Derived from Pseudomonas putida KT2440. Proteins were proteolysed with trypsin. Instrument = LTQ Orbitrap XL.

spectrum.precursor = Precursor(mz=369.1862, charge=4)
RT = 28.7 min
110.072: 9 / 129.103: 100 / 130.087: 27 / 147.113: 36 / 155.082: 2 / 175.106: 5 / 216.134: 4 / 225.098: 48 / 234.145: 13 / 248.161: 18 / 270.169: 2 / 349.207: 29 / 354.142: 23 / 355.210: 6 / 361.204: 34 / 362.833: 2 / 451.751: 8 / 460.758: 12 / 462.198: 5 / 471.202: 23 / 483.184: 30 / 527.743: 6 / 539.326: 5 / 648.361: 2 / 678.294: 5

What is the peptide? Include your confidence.
SHEEAGSKDLATTK, 0.99

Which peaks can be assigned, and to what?
147.11 [y1], 248.16 [y2], 349.21 [y3], 175.11 [y3^2], 648.36 [y6], 460.76 [y9^2], 225.10 [b2], 354.14 [b3], 483.18 [b4], 471.20 [b9^2], 527.74 [b10^2], 129.10 [y1-H2O], 130.09 [y1-NH3], 451.75 [y9-H2O^2], 462.20 [b9-H2O^2], 216.13 [internal SK], 110.07 [imm H]